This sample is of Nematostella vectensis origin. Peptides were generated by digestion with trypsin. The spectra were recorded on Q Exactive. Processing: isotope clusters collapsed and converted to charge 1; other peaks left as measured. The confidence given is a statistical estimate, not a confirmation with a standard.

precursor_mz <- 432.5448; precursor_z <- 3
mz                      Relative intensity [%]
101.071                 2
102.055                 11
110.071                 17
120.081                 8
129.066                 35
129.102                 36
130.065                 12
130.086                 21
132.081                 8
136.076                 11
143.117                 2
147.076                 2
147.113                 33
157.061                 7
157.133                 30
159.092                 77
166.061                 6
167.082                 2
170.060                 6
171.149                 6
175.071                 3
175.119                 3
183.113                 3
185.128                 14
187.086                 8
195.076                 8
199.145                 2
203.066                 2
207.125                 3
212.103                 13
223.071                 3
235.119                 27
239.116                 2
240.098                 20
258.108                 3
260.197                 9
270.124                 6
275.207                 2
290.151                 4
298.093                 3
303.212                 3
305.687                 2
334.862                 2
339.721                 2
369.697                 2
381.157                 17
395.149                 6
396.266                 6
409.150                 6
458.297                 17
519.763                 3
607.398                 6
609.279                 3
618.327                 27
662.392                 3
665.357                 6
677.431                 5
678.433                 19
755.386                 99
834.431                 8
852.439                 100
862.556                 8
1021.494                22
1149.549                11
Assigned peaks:
* 101.07 = imm Q
* 102.06 = a1
* 110.07 = imm H
* 129.10 = y1-H2O
* 130.09 = y1-NH3
* 147.11 = y1
* 159.09 = imm W
* 207.13 = internal PH-CO
* 235.12 = internal PH
* 240.10 = b2-H2O
* 258.11 = b2
* 260.20 = y2
* 395.15 = internal PHC[Carbamidomethyl]
* 458.30 = y4
* 519.76 = y8++
* 618.33 = y5
* 755.39 = y6
* 834.43 = y7-H2O
* 852.44 = y7
* 1021.49 = y8-NH3
* 1149.55 = y9-NH3
Proposed peptides:
1. EQWPHC[Carbamidomethyl]PTIK (confident)
Mods: carbamidomethylation on C6 | Chemical formula: C58H86N16O16S | Mass error: -0.2 ppm | Explained intensity: 65% | Bond coverage: 7 of 9 | Protein: Peptidase C1A papain C-terminal domain-containing protein (NEMVEDRAFT_v1g191860, A7SNX0) | Position in protein: 12-21 | Taxon: Nematostella vectensis | Measured neutral mass: 1294.613 Da | Order not shown by the fragments: E1-Q2, P7-T8